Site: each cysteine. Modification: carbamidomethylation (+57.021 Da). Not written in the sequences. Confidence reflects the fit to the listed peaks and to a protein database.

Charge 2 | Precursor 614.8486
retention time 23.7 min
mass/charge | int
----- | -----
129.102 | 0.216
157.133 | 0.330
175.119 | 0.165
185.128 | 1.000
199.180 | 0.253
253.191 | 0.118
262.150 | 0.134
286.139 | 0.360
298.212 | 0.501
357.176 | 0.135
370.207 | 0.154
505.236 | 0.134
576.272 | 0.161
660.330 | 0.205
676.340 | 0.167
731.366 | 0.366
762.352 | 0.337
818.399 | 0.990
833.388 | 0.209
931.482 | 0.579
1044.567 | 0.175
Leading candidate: ALLLSAEEVQR
Certainty: 99%
Molecular formula: C53H93N15O18
Mass error: +0.3 ppm
Explained intensity: 66%
Cleavages seen: 6 of 10
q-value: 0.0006
Residues the ladder does not order: A1-L2, E7-Q10
Peak identities: 157.133 a2 | 175.119 y1 | 185.128 b2 | 298.212 b3 | 357.176 int. EVQ | 660.330 y5 | 731.366 y6 | 818.399 y7 | 931.482 y8 | 1044.567 y9

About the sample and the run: Proteins briefly run into SDS-PAGE, excised as a single band, trypsin-digested; peptides analysed by LC-MS/MS on an Orbitrap Astral. Experimental condition: material: biological traces on historical clothing; extract: SDS-PAGE single band, trypsin digest. The peptides result from digestion with trypsin. MS/MS acquired on Orbitrap Astral.